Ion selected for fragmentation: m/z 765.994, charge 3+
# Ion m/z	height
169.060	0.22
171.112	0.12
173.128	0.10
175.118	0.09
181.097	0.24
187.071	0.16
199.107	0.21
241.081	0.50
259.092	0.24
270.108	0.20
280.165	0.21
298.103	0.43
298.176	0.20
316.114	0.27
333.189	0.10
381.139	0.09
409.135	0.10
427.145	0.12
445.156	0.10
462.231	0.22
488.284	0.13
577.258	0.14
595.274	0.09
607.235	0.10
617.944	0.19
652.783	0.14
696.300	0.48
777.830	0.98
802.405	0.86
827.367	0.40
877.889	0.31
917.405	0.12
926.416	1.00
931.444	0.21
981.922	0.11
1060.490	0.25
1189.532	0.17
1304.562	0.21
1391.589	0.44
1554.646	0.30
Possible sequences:
1. EGEEPTVYSDEEEPKDESAR (confidence 0.99)
Modified residues: none
Calculated mass: 2294.9663 Da
Explained intensity: 91%
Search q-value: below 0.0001
Source protein: Membrane-associated progesterone receptor component 1 (PGRMC1, O00264)
Location: 173-192
Species: Homo sapiens
Measured neutral mass: 2294.960 Da
Fragment annotation: b2-H2O = 169.060 | PT-CO internal = 171.112 | y1 = 175.118 | PT-H2O internal = 181.097 | b2 = 187.071 | PT internal = 199.107 | EE-H2O internal = 241.081 | EE internal = 259.092 | PTV-H2O internal = 280.165 | b3-H2O = 298.103 | PTV internal = 298.176 | b3 = 316.114 | y3 = 333.189 | b4-H2O = 427.145 | b4 = 445.156 | y4 = 462.231 | y5 = 577.258 | y10^2 = 595.274 | y11^2 = 652.783 | y12^2 = 696.300 | y13^2 = 777.830 | y7 = 802.405 | y14^2 = 827.367 | y15^2 = 877.889 | y16-H2O^2 = 917.405 | y16^2 = 926.416 | y8 = 931.444 | y17-H2O^2 = 981.922 | y9 = 1060.490 | y10 = 1189.532 | y11 = 1304.562 | y12 = 1391.589 | y13 = 1554.646

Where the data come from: Sample source (organism): Homo sapiens. Label-free quantitative proteomics of organelle (mitochondria)-enriched fractions of retinal pigment epithelium from human donor eyes, comparing donors without AMD (Minnesota Grading System stage 1) with donors with early AMD (stage 2). The aim is to find dysregulation of the RPE mitochondrial proteome during the transition from healthy aging to early AMD. Experimental condition: material: retinal pigment epithelium, organelle-enriched fraction; clinical group: no AMD (Minnesota Grading System stage 1). Proteins were digested with trypsin. These spectra were measured on Orbitrap Fusion Lumos.